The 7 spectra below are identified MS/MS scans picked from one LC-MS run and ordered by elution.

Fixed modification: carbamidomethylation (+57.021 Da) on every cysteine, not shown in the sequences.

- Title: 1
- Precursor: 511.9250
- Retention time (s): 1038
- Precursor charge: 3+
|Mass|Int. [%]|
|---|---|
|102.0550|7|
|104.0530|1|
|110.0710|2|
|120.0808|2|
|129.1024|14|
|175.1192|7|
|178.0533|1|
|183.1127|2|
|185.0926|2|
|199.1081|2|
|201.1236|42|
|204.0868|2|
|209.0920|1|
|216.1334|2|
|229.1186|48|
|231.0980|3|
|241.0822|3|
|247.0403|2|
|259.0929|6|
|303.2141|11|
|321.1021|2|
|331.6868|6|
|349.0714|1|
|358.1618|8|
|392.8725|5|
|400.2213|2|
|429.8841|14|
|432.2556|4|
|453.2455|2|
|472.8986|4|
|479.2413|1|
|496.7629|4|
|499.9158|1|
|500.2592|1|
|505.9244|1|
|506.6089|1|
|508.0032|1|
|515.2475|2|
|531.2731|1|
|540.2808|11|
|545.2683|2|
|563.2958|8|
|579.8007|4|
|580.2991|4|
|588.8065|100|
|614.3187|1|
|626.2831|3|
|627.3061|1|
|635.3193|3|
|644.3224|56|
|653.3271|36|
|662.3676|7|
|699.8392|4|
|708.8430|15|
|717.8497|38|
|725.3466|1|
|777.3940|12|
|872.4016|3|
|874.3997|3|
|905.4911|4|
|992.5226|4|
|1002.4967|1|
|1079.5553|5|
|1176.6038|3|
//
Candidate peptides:
- VEEPSSKDVMEKR - very strong, 99%
Precursor mass error: +1.8 ppm
Protein: Chromogranin-A (CHGA, P10645)
Residues: 121-133
Stretches of unproven order: none
Peak assignments:
immonium E	102.06
immonium M	104.05
y1	175.12
PS internal	185.09
a2	201.12
SK internal	216.13
b2	229.12
EE-28 internal	231.10
EE-18 internal	241.08
EE internal	259.09
y2	303.21
y5^2	331.69
b3	358.16
y10^3	392.87
PSSK internal	400.22
y3	432.26
y7^2	453.25
y8^2	496.76
parent-18^3	505.92
PSSKD internal	515.25
y9-18^2	531.27
y9^2	540.28
y4	563.30
y10-18^2	579.80
y10-17^2	580.30
y10^2	588.81
PSSKDV internal	614.32
y11-18^2	644.32
y11^2	653.33
y5	662.37
y12-18^2	708.84
y12^2	717.85
y6	777.39
b8	872.40
y7	905.49
y8	992.52
y9	1079.56
y10	1176.60

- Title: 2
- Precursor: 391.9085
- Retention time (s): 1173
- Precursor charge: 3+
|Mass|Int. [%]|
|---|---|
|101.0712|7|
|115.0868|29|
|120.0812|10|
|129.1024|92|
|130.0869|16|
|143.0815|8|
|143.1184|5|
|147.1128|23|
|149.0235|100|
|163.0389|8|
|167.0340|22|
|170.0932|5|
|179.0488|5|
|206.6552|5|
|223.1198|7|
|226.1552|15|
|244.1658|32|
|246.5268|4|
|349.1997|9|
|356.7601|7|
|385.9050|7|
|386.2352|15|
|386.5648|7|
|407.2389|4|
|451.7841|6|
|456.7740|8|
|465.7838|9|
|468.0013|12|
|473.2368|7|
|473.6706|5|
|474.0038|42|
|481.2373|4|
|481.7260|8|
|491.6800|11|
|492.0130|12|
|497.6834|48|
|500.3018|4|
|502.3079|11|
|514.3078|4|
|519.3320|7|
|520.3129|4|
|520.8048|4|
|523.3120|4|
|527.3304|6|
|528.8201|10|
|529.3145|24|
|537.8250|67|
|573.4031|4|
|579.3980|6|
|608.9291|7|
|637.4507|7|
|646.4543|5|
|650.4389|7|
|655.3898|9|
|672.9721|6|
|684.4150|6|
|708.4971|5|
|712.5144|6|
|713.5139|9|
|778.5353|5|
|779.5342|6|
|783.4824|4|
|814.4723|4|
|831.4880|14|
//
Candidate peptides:
- VARLSQKFPK - very strong, 99%
Precursor mass error: +0.6 ppm
Protein: Albumin (ALB, P02769)
Residues: 239-248
Stretches of unproven order: R3-S5
Peak assignments:
immonium Q	101.07
immonium F	120.08
y1-18	129.10
y1-17	130.09
a2	143.12
y1	147.11
y2-18	226.16
y2	244.17
parent-18^3	385.91
parent-17^3	386.24
b8-18^2	456.77
b8^2	465.78
y8^2	502.31
b9^2	514.31
y4	519.33
b5	527.33
y9-18^2	528.82
y9-17^2	529.31
y9^2	537.83
b6	655.39
b7	783.48

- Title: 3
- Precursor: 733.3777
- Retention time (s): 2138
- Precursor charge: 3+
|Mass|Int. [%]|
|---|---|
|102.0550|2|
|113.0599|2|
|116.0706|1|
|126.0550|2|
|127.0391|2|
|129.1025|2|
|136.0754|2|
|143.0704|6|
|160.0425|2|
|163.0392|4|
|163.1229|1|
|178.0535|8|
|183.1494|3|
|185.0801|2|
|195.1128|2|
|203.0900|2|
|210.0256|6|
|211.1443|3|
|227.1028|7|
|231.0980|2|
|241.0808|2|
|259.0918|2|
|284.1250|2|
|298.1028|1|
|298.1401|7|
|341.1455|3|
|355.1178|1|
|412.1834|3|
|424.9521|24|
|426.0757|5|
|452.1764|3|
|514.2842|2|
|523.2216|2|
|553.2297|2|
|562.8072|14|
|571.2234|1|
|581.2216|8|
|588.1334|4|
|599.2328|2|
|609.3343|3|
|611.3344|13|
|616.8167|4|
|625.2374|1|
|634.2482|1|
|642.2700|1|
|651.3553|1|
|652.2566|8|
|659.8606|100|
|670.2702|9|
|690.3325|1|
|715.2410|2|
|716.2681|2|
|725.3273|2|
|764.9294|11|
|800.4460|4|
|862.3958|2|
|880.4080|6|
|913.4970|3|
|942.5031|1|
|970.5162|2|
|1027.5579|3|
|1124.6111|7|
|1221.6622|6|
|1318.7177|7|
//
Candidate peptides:
- EEGGPEAPIPPPPQPREKVSS - strong, 90%
Precursor mass error: +4.4 ppm
Protein: Zyxin (ZYX, Q15942)
Residues: 123-143
Stretches of unproven order: P5-E6, P8-I9, P13-S21
Peak assignments:
a1	102.06
PI-28 internal	183.15
PP internal	195.11
PI internal	211.14
PE internal	227.10
a2	231.10
b2-18	241.08
b2	259.09
GPE internal	284.13
b3-18	298.10
PEA internal	298.14
EGGP internal	341.15
b5-18	452.18
y9^2	514.28
y10^2	562.81
b6-18	581.22
b6	599.23
y11^2	611.33
b7-18	652.26
y12^2	659.86
b7	670.27
y14^2	764.93
y15^2	800.45
b9-18	862.40
b9	880.41
y17^2	913.50
y19^2	970.52
y9	1027.56
y10	1124.61
y11	1221.66
y12	1318.72

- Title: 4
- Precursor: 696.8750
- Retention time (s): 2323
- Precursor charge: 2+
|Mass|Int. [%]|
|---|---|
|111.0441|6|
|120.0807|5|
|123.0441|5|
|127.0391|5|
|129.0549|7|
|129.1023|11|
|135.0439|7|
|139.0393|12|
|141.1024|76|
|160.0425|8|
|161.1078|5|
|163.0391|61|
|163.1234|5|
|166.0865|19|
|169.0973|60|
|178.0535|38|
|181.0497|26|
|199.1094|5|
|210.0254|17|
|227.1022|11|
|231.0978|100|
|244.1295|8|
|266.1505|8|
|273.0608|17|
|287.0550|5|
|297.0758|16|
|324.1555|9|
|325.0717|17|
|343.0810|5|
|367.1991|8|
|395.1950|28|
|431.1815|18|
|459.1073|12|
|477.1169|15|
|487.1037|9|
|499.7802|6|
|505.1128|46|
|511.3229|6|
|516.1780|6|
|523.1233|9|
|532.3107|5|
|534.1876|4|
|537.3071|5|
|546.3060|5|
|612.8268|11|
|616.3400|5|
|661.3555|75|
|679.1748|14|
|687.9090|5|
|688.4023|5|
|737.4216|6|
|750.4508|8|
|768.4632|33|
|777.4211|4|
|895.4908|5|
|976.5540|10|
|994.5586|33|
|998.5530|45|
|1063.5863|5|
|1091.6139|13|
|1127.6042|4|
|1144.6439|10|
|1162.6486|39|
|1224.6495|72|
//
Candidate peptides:
- APPEPATLKGTVPD - very strong, 99%
Precursor mass error: +4.2 ppm
Protein: Calpastatin (CAST, P20810)
Residues: 418-431
Stretches of unproven order: P5-L8, K9-T11, P13-D14
Peak assignments:
a2	141.10
b2	169.10
PE-28 internal	199.11
PE internal	227.10
y2	231.10
b3	266.15
PPE internal	324.16
a4	367.20
b4	395.20
y10^2	499.78
PATLK internal	511.32
y12^2	612.83
y13^2	661.36
b8	777.42
y10	998.55
b11	1063.59
y11	1127.60
b12-18	1144.64
b12	1162.65
y12	1224.65

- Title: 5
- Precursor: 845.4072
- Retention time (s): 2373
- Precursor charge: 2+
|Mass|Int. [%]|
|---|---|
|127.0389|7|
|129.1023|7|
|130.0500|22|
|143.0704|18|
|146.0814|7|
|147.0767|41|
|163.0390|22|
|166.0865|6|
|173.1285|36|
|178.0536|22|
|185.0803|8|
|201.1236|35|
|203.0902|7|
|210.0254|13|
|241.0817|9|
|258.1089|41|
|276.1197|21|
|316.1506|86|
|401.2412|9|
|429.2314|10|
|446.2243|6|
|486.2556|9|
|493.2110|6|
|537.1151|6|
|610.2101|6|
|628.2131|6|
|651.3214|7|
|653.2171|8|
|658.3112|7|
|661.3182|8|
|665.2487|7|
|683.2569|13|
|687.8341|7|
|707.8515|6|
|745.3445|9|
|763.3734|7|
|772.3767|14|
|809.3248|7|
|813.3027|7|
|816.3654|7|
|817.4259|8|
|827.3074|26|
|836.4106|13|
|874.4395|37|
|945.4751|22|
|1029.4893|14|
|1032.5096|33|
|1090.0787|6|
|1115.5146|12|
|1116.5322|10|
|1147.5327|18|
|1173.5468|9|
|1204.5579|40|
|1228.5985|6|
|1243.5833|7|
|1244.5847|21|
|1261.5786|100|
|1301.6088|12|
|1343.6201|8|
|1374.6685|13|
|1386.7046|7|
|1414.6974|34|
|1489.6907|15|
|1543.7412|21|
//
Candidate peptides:
- SLDLGGDSAGRSGAGLEQ - very strong, 99%
Precursor mass error: +1.9 ppm
Protein: Heterogeneous nuclear ribonucleoprotein U (HNRNPU, Q00839)
Residues: 59-76
Stretches of unproven order: S1-L2
Peak assignments:
y1-17	130.05
y1	147.08
a2	173.13
b2	201.12
y2-18	258.11
y2	276.12
b3	316.15
a4	401.24
b4	429.23
y4	446.22
b5	486.26
b7	658.31
y7	661.32
y15^2	687.83
b16^2	707.85
b8	745.34
b17-18^2	763.37
b17^2	772.38
b9	816.37
y8	817.43
parent-18^2	836.41
y9	874.44
y10	945.48
b11	1029.49
y11	1032.51
b12	1116.53
y12	1147.53
b13	1173.55
y13	1204.56
y14-18	1243.58
b14	1244.58
y14	1261.58
b15	1301.61
y15	1374.67
a16	1386.70
b16	1414.70
y16	1489.69
b17	1543.74

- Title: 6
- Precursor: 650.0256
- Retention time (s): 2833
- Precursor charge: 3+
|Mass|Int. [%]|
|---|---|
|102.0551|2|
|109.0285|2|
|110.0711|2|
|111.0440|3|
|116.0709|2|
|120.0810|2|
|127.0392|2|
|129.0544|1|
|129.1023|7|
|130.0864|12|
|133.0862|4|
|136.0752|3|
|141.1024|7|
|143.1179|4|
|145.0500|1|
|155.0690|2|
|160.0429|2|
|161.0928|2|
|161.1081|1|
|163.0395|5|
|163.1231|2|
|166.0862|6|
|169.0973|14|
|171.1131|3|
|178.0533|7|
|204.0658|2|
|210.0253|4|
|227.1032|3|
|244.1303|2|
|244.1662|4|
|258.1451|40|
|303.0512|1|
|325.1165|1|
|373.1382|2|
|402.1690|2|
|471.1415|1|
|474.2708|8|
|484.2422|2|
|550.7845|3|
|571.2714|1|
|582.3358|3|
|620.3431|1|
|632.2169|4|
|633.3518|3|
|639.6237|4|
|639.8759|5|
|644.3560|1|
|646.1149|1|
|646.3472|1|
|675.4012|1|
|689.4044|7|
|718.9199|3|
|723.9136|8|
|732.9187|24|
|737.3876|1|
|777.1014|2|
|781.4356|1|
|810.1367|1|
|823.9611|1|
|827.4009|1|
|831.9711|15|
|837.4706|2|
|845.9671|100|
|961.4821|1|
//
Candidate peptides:
- ALRAAAGPLARDTLSPEPAA - strong, 90%
Precursor mass error: +0.6 ppm
Protein: Neuropeptide W (NPW, Q8N729)
Residues: 65-84
Stretches of unproven order: A1-D12, T13-L14
Peak assignments:
immonium E	102.06
PA-28 internal	141.10
y2	161.09
PA internal	169.10
PE internal	227.10
y3	258.15
y5	484.24
y6	571.27
b12^2	582.34
parent-17^3	644.36
b14^2	689.40
b15-18^2	723.91
b15^2	732.92
b16^2	781.44
b17^2	845.97

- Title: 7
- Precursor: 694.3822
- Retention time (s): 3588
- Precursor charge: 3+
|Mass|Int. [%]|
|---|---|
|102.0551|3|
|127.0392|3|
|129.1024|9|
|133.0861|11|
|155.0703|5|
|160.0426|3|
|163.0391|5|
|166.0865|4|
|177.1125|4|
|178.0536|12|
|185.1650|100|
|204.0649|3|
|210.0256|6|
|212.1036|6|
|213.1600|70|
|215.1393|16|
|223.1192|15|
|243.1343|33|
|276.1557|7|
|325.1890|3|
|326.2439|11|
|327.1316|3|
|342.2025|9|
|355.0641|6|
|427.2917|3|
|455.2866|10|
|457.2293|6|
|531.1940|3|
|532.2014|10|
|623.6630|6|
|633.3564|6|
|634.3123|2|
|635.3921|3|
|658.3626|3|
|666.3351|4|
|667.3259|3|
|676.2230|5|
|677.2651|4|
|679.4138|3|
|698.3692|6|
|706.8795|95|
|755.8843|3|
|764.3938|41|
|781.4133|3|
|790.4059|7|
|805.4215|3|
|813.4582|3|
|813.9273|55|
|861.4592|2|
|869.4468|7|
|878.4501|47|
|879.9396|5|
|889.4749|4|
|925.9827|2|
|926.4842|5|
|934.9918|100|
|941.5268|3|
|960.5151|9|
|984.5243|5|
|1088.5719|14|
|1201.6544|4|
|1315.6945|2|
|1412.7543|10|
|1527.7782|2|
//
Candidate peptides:
- LVLEVDPNIQAVRTQEKE - very strong, 99%
Precursor mass error: +4.0 ppm
Protein: Keratin, type II cytoskeletal 8 (KRT8, P05787)
Residues: 76-93
Stretches of unproven order: R13-E16, K17-E18
Peak assignments:
immonium E	102.06
a2	185.17
PN internal	212.10
b2	213.16
LE-28 internal	215.14
LE internal	243.13
y2	276.16
PNI internal	325.19
b3	326.24
DPN internal	327.13
VLE internal	342.20
a4	427.29
b4	455.29
LEVD internal	457.23
y16^3	623.66
y12-17^2	698.37
y12^2	706.88
y13-17^2	755.88
y13^2	764.39
y6	790.41
y14-17^2	805.42
y14^2	813.93
y15-18^2	869.45
y15^2	878.45
y7	889.47
y16-18^2	925.98
y16-17^2	926.48
y16^2	934.99
y8	960.52
y17^2	984.52
y9	1088.57
y10	1201.65
y11	1315.69
y12	1412.75
y13	1527.78

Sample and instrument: This one is from Homo sapiens. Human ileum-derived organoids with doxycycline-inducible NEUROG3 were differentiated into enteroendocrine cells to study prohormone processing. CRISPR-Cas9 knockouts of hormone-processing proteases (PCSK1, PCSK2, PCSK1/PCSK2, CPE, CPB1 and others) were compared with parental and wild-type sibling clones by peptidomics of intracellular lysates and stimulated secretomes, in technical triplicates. Sample conditions: genotype: CPE knockout. A protease was not used on the sample before the peptides were measured. Source instrument: Orbitrap Exploris 480.